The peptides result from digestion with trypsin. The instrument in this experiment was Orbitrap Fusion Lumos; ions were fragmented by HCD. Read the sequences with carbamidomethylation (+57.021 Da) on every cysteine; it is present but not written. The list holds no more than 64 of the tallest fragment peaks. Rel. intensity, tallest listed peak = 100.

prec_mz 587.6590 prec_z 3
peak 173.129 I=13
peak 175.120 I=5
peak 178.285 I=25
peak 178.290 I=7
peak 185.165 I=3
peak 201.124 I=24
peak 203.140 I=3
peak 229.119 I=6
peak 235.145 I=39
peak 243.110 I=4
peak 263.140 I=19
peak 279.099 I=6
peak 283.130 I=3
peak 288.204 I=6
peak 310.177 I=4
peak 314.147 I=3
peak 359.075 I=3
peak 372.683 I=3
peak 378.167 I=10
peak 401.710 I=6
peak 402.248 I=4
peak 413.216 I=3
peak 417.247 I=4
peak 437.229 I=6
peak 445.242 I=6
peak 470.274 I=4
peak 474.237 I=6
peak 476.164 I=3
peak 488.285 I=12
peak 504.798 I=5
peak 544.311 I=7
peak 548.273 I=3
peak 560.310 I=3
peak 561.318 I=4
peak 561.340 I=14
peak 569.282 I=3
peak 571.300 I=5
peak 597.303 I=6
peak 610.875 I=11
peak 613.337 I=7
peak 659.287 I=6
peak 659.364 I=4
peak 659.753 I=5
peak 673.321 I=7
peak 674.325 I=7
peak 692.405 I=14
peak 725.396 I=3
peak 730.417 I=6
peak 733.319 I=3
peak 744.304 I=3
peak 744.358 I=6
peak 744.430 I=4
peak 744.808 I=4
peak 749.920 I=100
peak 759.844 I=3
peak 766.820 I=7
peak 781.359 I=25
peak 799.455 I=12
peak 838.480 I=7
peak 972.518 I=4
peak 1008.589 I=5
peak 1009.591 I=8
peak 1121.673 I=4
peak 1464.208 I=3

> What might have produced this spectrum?
YVDYVLGILKAYSTR
Est. probability: 99%

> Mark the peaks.
175.120 -> y1; 235.145 -> a2; 263.140 -> b2; 279.099 -> DY internal; 378.167 -> b3; 504.798 -> y9^2; 561.340 -> y10^2; 597.303 -> y5; 610.875 -> y11^2; 692.405 -> y12^2; 725.396 -> y6; 749.920 -> y13^2; 799.455 -> y14^2; 838.480 -> y7; 1008.589 -> y9; 1121.673 -> y10

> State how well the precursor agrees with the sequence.
Theoretical m/z = 587.6576, thus error = +2.4 ppm.

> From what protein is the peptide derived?
Adenylosuccinate synthetase (purA, P0A7D6), residues 259 to 273.

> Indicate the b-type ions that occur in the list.
b2 and b3.

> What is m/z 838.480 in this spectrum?
Peak at m/z 838.480, assigned y7: the last 7 residues (LKAYSTR), charge 1+.